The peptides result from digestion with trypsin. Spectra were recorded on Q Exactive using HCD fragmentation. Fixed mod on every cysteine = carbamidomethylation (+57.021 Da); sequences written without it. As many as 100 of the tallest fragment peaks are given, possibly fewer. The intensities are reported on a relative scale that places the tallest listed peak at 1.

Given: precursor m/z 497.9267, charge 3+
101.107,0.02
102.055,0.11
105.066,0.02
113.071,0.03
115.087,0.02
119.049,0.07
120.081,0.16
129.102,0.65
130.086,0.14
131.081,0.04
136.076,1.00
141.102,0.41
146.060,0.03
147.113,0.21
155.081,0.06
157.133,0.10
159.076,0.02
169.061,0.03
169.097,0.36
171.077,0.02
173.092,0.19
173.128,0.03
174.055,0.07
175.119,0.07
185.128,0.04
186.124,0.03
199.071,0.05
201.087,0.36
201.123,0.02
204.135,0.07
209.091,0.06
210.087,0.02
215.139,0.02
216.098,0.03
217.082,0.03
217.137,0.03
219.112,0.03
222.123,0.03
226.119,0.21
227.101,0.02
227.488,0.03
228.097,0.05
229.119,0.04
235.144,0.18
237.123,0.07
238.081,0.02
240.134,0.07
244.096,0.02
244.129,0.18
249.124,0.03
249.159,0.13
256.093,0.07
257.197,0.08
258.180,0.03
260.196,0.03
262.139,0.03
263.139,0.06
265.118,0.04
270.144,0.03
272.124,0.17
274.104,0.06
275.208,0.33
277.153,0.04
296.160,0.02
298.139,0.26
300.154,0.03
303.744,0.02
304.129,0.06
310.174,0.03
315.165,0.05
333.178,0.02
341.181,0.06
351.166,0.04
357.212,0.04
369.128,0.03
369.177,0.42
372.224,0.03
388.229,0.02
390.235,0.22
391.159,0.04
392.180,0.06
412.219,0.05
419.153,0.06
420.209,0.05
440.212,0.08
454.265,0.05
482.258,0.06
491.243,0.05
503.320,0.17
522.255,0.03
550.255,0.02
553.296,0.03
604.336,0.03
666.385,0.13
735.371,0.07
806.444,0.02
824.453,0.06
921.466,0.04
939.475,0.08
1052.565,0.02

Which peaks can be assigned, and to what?
147.113,y1
275.208,y2
390.235,y3
503.320,y4
666.385,y5
824.453,y7
939.475,y8
1052.565,y9
169.097,b2
240.134,b3
369.177,b4
440.212,b5
553.296,b6
129.102,y1-H2O
130.086,y1-NH3
257.197,y2-H2O
258.180,y2-NH3
372.224,y3-H2O
806.444,y7-H2O
921.466,y8-H2O
222.123,b3-H2O
351.166,b4-H2O
141.102,a2
341.181,a4
412.219,a5
131.081,internal GT-CO
157.133,internal AI-CO
159.076,internal GT
173.092,internal AE-CO
185.128,internal AI
201.087,internal AE
201.123,internal ID-CO
229.119,internal ID
237.123,internal TY-CO
244.129,internal DK
249.159,internal YI-CO
256.093,internal DGT-H2O
265.118,internal TY
272.124,internal AEA
274.104,internal DGT
277.153,internal YI
298.139,internal PAE
300.154,internal AID
357.212,internal IDK
392.180,internal YID
482.258,internal PAEAI
101.107,immonium K
102.055,immonium E
136.076,immonium Y

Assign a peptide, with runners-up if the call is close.
APAEAIDGTYIDKK
Match confidence: almost certain, 99%

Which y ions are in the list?
y1, y2, y3, y4, y5, y7, y8 and y9.